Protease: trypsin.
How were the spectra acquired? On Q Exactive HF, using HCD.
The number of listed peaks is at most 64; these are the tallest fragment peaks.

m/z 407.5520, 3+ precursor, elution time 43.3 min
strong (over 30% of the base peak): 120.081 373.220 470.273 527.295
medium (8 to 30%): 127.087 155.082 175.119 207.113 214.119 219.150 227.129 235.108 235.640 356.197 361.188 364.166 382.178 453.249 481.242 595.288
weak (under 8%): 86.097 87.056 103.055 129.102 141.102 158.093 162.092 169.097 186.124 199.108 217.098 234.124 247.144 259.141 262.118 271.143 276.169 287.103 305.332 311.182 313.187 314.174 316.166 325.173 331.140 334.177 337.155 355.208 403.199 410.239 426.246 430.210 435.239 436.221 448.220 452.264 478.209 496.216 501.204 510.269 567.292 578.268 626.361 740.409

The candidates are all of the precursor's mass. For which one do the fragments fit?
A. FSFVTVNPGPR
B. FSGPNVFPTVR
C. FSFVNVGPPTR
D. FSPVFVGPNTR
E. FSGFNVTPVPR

Select C (FSFVNVGPPTR). b and y ions matched in the spectrum: 6 for A, 2 for B, 12 for C, 3 for D and 3 for E.

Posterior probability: 99%
Assignments:
  175.119 y1
  276.169 y2
  373.220 y3
  470.273 y4
  235.640 y4++
  527.295 y5
  626.361 y6
  740.409 y7
  235.108 b2
  382.178 b3
  481.242 b4
  595.288 b5
  158.093 y1-NH3
  259.141 y2-NH3
  355.208 y3-H2O
  356.197 y3-NH3
  452.264 y4-H2O
  453.249 y4-NH3
  227.129 y4-NH3++
  510.269 y5-NH3
  217.098 b2-H2O
  364.166 b3-H2O
  578.268 b5-NH3
  207.113 a2
  567.292 a5
  127.087 internal GP-CO
  155.082 internal GP
  186.124 internal VN-CO
  199.108 internal PT
  214.119 internal VN
  219.150 internal FV-CO
  247.144 internal FV
  271.143 internal NVG
  313.187 internal VNV
  316.166 internal SFV-H2O
  334.177 internal SFV
  361.188 internal FVN
  448.220 internal SFVN
  87.056 immonium N
  120.081 immonium F